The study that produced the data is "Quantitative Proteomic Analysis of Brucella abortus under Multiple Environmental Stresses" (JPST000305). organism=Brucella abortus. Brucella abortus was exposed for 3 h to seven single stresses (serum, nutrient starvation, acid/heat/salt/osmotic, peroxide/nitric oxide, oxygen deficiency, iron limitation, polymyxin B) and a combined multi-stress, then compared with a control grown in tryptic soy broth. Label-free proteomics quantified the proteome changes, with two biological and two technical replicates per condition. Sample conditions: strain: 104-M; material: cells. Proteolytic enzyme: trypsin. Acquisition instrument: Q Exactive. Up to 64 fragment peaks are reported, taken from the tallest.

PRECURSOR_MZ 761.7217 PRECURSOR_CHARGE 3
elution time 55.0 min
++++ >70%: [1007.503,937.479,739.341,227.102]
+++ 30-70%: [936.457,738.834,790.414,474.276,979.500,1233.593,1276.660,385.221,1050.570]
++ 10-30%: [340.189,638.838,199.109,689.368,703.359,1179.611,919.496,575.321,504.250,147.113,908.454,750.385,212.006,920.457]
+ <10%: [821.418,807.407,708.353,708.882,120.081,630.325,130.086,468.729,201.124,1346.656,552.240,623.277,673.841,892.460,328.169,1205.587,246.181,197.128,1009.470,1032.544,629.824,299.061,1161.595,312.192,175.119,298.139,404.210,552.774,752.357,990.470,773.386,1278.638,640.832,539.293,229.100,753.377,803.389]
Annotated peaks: y1 = 147.113 | y2 = 246.181 | y4 = 474.276 | y5 = 575.321 | y6 = 689.368 | y7 = 790.414 | y8 = 937.479 | y9 = 1050.570 | y10 = 1179.611 | y11 = 1276.660 | y11++ = 638.838 | b3 = 385.221 | b5 = 539.293 | b7 = 750.385 | b8 = 807.407 | b8++ = 404.210 | b9 = 936.457 | b9++ = 468.729 | b10 = 1007.503 | b10++ = 504.250 | b11++ = 552.774 | b12 = 1233.593 | b13 = 1346.656 | b13++ = 673.841 | y1-NH3 = 130.086 | y7-NH3 = 773.386 | y8-NH3 = 920.457 | y9-H2O = 1032.544 | y10-H2O = 1161.595 | y11-H2O++ = 629.824 | y11-NH3++ = 630.325 | b10-NH3 = 990.470 | a2 = 201.124 | a10 = 979.500 | a12 = 1205.587 | internal TP = 199.109 | internal PE = 227.102 | internal PM = 229.100 | internal EAP = 298.139 | internal PMV = 328.169 | internal PEI = 340.189 | internal PGPNGE = 552.240 | Imm-F = 120.081
Match: DLRPGPNGEAPEIFTNTPMVK (confidence 99%)
Monoisotopic mass: 2282.1365 Da
Precursor mass error: +3.0 ppm
Explained intensity: 76%
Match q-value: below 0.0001
Protein: NADH-quinone oxidoreductase (nuoG, Q57DU5)
Taxon: Brucella abortus
Measured neutral mass: 2282.143 Da